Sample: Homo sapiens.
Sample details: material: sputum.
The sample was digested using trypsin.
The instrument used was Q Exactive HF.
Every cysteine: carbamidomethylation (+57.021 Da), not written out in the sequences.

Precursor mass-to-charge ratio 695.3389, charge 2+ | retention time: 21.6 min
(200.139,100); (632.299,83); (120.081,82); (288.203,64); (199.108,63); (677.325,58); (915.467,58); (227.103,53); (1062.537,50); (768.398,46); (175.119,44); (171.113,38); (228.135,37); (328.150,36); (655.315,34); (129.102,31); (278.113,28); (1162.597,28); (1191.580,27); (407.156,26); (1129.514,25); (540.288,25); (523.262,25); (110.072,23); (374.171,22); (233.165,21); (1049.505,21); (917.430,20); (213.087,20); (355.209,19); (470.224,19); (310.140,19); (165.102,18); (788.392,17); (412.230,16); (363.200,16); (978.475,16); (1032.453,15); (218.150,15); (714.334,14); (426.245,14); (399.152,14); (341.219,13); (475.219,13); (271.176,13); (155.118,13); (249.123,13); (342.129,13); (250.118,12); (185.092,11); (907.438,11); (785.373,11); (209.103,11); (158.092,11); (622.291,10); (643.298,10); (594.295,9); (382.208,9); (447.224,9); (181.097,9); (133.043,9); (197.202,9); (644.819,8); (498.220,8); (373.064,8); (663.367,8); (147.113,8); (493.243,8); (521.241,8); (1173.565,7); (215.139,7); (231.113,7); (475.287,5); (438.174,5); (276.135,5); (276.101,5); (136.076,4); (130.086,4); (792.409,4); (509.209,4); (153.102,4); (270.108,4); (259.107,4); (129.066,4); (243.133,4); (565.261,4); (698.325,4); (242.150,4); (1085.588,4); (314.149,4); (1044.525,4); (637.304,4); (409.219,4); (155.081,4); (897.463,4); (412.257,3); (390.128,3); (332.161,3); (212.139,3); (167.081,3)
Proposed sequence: TPEFFIDQGHAK
Posterior probability: 90%
Modifications: none; Chemical formula: C64H92N16O19; Theoretical neutral mass: 1388.6725 Da; Precursor mass error: -6.6 ppm; Bond coverage: 11 of 11; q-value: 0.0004; From protein: BPI fold-containing family B member 1 (BPIFB1, Q8TDL5); Residues: 345-356
Interpreted peaks: [(110.07, "imm H"), (120.08, "imm F"), (129.10, "y1-H2O"), (130.09, "y1-NH3"), (147.11, "y1"), (171.11, "a2"), (181.10, "b2-H2O"), (199.11, "b2"), (200.14, "y2-H2O"), (218.15, "y2"), (310.14, "b3-H2O"), (328.15, "b3"), (355.21, "y3"), (374.17, "internal-PEF"), (412.23, "y4"), (438.17, "internal-DQGH"), (447.22, "a4"), (475.22, "b4"), (521.24, "internal-PEFF"), (523.26, "y5-NH3"), (540.29, "y5"), (594.30, "a5"), (622.29, "b5"), (637.30, "y6-H2O"), (644.82, "y11²⁺"), (655.32, "y6"), (768.40, "y7"), (897.46, "y8-H2O"), (915.47, "y8"), (1044.53, "y9-H2O"), (1062.54, "y9"), (1173.57, "y10-H2O"), (1191.58, "y10")]